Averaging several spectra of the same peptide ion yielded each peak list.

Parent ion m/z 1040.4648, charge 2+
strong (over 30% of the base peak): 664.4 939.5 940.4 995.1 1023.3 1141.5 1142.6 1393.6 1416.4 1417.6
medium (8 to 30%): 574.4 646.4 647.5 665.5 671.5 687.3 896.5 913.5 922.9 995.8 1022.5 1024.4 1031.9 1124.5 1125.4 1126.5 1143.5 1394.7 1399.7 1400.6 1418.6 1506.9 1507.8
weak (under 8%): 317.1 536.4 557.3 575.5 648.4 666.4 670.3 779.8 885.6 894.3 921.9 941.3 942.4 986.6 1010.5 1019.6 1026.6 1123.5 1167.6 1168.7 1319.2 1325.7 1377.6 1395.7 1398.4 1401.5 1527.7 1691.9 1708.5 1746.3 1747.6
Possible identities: {"C(cam)RQEIPEIDC(cam)DQYPTR": 0.99}
Elemental formula: C85H134N26O31S2 | Calculated monoisotopic mass: 2078.9150 Da | Bond coverage: 8 of 15 | Source protein: Ovoinhibitor (SPINK5, P10184) | Position in protein: 261-276 | Organism: Gallus gallus | Residues the ladder does not order: C1-R2, Q3-E4, P6-E7, C10-D11, Y13-R16
Fragment ions: 536.4 y4+, 664.4 y5+, 939.5 y7+, 1167.6 y9+, 1393.6 y11+, 1506.9 y12+, 317.1 b2+, 574.4 b4+, 687.3 b5+, 913.5 b7+, 1026.6 b8+, 1141.5 b9+, 1416.4 b11+, 646.4 y5-H2O+, 557.3 b4-NH3+, 670.3 b5-NH3+, 896.5 b7-NH3+, 1123.5 b9-H2O+, 1124.5 b9-NH3+, 1398.4 b11-H2O+, 1399.7 b11-NH3+, 1527.7 b12-NH3+, 885.6 a7+, 575.5 b4+ 13C, 665.5 y5+ 13C, 940.4 y7+ 13C, 1125.4 b9-NH3+ 13C, 1142.6 b9+ 13C, 1394.7 y11+ 13C, 1400.6 b11-NH3+ 13C, 1417.6 b11+ 13C

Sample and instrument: The biological source of the sample is Gallus gallus. Fragmentation technique: CID. Expect fragment mass errors of up to 0.5 m/z.